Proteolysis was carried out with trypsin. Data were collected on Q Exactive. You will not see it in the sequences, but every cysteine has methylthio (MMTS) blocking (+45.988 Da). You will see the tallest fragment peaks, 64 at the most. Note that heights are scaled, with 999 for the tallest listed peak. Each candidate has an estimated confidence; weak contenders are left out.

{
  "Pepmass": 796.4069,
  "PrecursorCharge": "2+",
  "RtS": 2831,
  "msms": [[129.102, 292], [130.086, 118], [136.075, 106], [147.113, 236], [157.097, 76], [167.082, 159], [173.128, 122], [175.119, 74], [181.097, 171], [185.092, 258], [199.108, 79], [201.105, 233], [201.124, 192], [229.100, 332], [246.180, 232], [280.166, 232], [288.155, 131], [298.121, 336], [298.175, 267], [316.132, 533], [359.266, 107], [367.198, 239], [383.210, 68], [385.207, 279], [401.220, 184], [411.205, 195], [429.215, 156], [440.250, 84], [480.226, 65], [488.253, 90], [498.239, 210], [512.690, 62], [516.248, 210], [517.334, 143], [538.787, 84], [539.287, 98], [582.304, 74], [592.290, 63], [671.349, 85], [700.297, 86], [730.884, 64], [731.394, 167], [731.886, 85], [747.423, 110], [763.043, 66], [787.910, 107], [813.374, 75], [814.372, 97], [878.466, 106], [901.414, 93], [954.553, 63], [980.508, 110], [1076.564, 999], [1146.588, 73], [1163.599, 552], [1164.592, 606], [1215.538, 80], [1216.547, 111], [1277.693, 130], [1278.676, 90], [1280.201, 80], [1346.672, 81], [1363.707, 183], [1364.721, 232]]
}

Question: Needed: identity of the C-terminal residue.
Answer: Lysine, symbol K.

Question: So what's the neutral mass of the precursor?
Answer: M = (m/z − 1.00728) × 2 = 1590.799 Da.

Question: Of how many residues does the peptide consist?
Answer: 15 residues long.

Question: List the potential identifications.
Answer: MPSLSPTMTEGTIVK
Confidence: very strong

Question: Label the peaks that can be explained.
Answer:
| m/z | ion |
|---|---|
| 129.10 | y1-H2O |
| 130.09 | y1-NH3 |
| 147.11 | y1 |
| 157.10 | int. PS-CO |
| 167.08 | int. PS-H2O |
| 173.13 | int. SL-CO |
| 181.10 | int. PT-H2O |
| 185.09 | int. PS |
| 199.11 | int. PT |
| 201.11 | a2 |
| 201.12 | int. SL |
| 229.10 | b2 |
| 246.18 | y2 |
| 280.17 | int. PSL-H2O |
| 288.16 | int. SLS |
| 298.12 | b3-H2O |
| 298.18 | int. PSL |
| 316.13 | b3 |
| 359.27 | y3 |
| 385.21 | int. PSLS |
| 401.22 | a4 |
| 411.21 | b4-H2O |
| 429.22 | b4 |
| 488.25 | a5 |
| 498.24 | b5-H2O |
| 516.25 | b5 |
| 517.33 | y5 |
| 538.79 | y10 2+ |
| 539.29 | y10 2+ M+1 |
| 582.30 | y11 2+ |
| 730.88 | y14 2+ |
| 747.42 | y7 |
| 878.47 | y8 |
| 1076.56 | y10 |
| 1163.60 | y11 |
| 1164.59 | y11 M+1 |
| 1215.54 | b12-H2O |
| 1216.55 | b12-H2O M+1 |
| 1346.67 | y13-NH3 |
| 1363.71 | y13 |
| 1364.72 | y13 M+1 |

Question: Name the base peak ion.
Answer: At m/z 1076.564: y10, corresponding to the last 10 residues (PTMTEGTIVK), charge 1+.

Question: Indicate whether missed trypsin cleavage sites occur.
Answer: Count: 0.

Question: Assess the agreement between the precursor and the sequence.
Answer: Taking 796.4071 as the calculated m/z, the error equals -0.3 ppm.

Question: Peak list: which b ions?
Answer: b2, b3, b4 and b5.